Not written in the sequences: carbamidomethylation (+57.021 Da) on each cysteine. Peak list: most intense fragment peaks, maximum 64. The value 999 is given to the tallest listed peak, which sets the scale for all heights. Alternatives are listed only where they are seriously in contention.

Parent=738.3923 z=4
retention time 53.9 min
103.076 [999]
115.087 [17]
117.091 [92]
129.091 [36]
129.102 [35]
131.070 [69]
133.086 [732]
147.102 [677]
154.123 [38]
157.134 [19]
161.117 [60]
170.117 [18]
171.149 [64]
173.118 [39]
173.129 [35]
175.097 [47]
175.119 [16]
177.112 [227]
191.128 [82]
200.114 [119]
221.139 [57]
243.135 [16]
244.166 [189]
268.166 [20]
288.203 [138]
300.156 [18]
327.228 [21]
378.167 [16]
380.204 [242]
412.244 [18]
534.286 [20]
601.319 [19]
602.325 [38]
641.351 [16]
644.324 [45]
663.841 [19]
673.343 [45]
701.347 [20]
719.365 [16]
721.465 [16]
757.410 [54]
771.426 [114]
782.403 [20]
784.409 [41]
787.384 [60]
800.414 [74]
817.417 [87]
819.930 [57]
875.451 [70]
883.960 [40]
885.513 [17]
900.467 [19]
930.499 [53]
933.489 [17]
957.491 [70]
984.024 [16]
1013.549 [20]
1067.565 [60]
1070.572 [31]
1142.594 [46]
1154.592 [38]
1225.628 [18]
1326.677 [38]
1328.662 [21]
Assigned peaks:
y1 +R	175.119
y2 +L	288.203
y5 +QAD	602.325
y7 +SQ	817.417
y8 +L	930.499
y9 +H	1067.565
y9(2+)	534.286
y10 +S	1154.592
y11 +A	1225.628
y12 +T	1326.677
y12(2+)	663.841
y14(2+) +LQ	784.409
y15(2+) +A	819.930
y16(2+) +Q	883.960
y17(2+) +V	933.489
y18(2+) +T	984.024
b6	701.347
b7 +V	800.414
y13-17(2+)	719.365
y16-17(2+)	875.451
b7-18	782.403
a1	129.102
Call: [Carbamyl]-LGKEETVLATVQALQTASHLSQQADLR
Assignment confidence: strong, 90%
Mods: carbamylation on the N-terminus
Molecular formula: C125H212N38O44
Bond coverage: 16 of 26
From protein: Dolichyl-diphosphooligosaccharide--protein glycosyltransferase subunit 2 (Rpn2, Q9DBG6)
Residues: 152-178

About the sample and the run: Source species: Mus musculus. Sample conditions: strain: NIH3T3; material: cell lysate; extract: biotinylated 20(S)-hydroxycholesterol probe pulldown. Protease used: trypsin. Fragmentation used: HCD.